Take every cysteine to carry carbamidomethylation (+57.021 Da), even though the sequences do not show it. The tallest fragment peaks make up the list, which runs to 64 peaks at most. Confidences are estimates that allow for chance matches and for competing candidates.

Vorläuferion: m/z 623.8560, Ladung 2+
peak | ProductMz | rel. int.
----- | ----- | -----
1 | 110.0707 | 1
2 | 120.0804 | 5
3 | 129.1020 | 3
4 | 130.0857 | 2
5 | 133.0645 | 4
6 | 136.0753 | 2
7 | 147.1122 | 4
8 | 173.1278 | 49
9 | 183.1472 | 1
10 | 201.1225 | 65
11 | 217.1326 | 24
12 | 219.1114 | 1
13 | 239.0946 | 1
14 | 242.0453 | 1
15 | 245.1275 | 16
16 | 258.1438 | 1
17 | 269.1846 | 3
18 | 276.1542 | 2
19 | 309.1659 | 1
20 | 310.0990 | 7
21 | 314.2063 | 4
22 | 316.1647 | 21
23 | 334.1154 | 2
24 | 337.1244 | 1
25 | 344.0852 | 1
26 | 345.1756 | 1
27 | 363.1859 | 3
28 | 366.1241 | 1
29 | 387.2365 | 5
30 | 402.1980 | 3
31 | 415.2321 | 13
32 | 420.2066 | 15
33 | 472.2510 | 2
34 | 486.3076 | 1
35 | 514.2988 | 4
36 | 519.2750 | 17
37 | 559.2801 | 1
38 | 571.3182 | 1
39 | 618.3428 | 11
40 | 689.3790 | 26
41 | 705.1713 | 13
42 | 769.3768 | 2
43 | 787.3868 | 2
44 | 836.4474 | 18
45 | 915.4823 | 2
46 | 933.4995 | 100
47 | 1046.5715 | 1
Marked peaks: y1 (147.11); y2 (276.15); y3 (363.19); y4 (420.21); y5 (519.28); y6 (618.34); y7 (689.38); y8 (836.45); y9 (933.50); b2 (201.12); b3 (314.21); y1-H2O (129.10); y1-NH3 (130.09); y2-H2O (258.14); y3-H2O (345.18); y4-H2O (402.20); y9-H2O (915.48); a2 (173.13); int. PF-CO (217.13); int. FA (219.11); int. PF (245.13); int. PFA (316.16); int. PFAV (415.23); int. PFAVV (514.30); int. PFAVVG (571.32); imm F (120.08)
Best hit: SLIPFAVVGSEK
Confidence: very strong
Error: +0.4 ppm | Share of listed intensity explained: 88% | Bond coverage: 10 of 11 | Protein match: Cell division control protein 10 (DASC09_023780, A0AAV5QLK1) | Position in protein: 236-247 | Stretches of unproven order: S1-L2

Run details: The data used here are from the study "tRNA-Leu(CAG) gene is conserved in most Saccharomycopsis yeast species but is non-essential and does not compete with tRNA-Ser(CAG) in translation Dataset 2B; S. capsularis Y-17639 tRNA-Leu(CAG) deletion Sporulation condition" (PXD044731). Organism of origin: Saccharomycopsis capsularis. Sample conditions: strain: NRRL Y-17639; genotype: tRNA-Leu(CAG) deletion; material: cells; treatment: sporulation condition; medium: YM agar; time: 24 days at 25 °C. Proteins were digested with trypsin. MS used: Q Exactive. Charge deconvolution was applied to those fragments whose charge was readable.